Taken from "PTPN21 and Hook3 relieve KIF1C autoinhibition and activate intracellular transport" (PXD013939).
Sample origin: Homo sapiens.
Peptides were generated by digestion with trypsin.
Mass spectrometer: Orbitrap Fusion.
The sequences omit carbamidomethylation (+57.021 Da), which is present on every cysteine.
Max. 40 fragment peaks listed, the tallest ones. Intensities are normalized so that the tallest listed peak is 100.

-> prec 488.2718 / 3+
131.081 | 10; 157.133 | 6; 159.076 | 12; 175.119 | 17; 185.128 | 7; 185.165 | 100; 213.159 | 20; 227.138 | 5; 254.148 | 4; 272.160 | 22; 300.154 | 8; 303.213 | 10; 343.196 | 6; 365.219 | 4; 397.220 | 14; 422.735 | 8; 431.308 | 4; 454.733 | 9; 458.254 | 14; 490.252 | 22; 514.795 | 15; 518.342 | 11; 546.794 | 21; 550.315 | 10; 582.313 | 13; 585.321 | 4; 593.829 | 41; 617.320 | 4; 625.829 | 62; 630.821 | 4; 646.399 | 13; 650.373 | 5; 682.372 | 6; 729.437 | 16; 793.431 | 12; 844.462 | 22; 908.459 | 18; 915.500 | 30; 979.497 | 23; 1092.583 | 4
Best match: VISALADM[+15.9949]QSKKR
Confidence: 99%
Modified residues: oxidation on M8 | Elemental formula: C61H111N19O20S | Intensity explained: 98% | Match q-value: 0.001 | Protein's organism: Homo sapiens
Identified fragments:
131.081 | 10 [int SA-CO]; 157.133 | 6 [int AL-CO]; 159.076 | 12 [int SA]; 175.119 | 17 [y1]; 185.128 | 7 [int AL]; 185.165 | 100 [a2]; 213.159 | 20 [b2]; 227.138 | 5 [?]; 254.148 | 4 [int ISA-H2O]; 272.160 | 22 [int ISA]; 300.154 | 8 [int LAD]; 303.213 | 10 [y2]; 343.196 | 6 [int SALA]; 365.219 | 4 [y6-CH4SO²⁺]; 397.220 | 14 [y6²⁺]; 422.735 | 8 [y7-CH4SO²⁺]; 431.308 | 4 [y3]; 454.733 | 9 [y7²⁺]; 458.254 | 14 [y8-CH4SO²⁺]; 490.252 | 22 [y8²⁺]; 514.795 | 15 [y9-CH4SO²⁺]; 518.342 | 11 [y4]; 546.794 | 21 [y9²⁺]; 550.315 | 10 [y10-CH4SO²⁺]; 582.313 | 13 [y10²⁺]; 585.321 | 4 [?]; 593.829 | 41 [y11-CH4SO²⁺]; 617.320 | 4 [y11-NH3²⁺]; 625.829 | 62 [y11²⁺]; 630.821 | 4 [?]; 646.399 | 13 [y5]; 650.373 | 5 [y12-CH4SO²⁺]; 682.372 | 6 [y12²⁺]; 729.437 | 16 [y6-CH4SO]; 793.431 | 12 [y6]; 844.462 | 22 [y7-CH4SO]; 908.459 | 18 [y7]; 915.500 | 30 [y8-CH4SO]; 979.497 | 23 [y8]; 1092.583 | 4 [y9]